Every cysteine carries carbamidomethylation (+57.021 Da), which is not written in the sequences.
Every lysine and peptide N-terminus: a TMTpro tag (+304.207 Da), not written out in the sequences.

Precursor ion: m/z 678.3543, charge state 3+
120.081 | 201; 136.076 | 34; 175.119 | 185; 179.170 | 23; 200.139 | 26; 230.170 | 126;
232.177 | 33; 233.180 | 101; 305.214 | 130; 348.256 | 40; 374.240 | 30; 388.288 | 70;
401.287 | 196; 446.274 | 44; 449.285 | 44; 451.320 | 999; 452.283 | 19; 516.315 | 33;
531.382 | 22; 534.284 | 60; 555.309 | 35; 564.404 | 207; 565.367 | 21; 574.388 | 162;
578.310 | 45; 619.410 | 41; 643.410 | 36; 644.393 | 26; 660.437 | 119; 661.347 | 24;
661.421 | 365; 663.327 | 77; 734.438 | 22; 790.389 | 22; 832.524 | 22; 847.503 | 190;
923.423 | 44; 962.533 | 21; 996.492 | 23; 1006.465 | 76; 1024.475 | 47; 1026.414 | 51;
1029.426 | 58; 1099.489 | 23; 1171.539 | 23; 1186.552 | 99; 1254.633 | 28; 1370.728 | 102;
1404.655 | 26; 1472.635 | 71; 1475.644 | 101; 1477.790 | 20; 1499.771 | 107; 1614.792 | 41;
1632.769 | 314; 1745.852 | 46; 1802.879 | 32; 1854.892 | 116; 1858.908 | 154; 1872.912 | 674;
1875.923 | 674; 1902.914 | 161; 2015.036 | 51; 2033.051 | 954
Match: NDEVSSLDAFLDLIR + a sodium ion in place of a proton (+21.982 Da) (site open), 90%
Observed mass: 2032.041 Da
Assigned peaks: 120.081 -> immonium F | 175.119 -> y1 | 305.214 -> cleaved tag | 401.287 -> y3 | 516.315 -> y4 | 534.284 -> b2 | 663.327 -> b3 | 847.503 -> y7 | 1186.552 -> b8 | 1254.633 -> y11-NH3 | 1370.728 -> y12 | 1404.655 -> b10 | 1499.771 -> y13 | 1614.792 -> y14 | 1632.769 -> b12 | 1745.852 -> b13 | 2033.051 -> parent

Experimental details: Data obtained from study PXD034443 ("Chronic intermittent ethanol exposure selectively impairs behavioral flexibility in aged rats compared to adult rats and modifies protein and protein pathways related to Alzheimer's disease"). Species: Rattus norvegicus. Digestion enzyme: trypsin. Source instrument: Q Exactive HF.